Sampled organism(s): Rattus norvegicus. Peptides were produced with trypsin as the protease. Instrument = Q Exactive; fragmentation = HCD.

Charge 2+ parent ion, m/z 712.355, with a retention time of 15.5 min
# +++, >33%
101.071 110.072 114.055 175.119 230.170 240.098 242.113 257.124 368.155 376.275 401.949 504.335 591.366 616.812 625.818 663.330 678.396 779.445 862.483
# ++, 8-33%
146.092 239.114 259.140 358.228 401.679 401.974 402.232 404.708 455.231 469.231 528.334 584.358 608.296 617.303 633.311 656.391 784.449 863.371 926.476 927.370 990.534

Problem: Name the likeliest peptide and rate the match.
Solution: [Acetyl]-AQQQM[Oxidation]TSSQK[TMT6plex] (99%)

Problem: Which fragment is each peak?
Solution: [(101.071, "imm Q"), (114.055, "b1"), (230.170, "cleaved tag"), (242.113, "b2"), (376.275, "y1"), (455.231, "y6-NH3²⁺"), (504.335, "y2"), (591.366, "y3"), (678.396, "y4"), (779.445, "y5"), (862.483, "y6-CH4SO"), (926.476, "y6")]

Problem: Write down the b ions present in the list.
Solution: b1 and b2.

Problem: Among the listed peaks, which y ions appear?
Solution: y1, y2, y3, y4, y5 and y6.

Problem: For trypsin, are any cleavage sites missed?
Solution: Zero missed sites.

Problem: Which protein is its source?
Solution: E2 ubiquitin-conjugating enzyme (Ube2r2, B2RZ96), residues 2 to 11.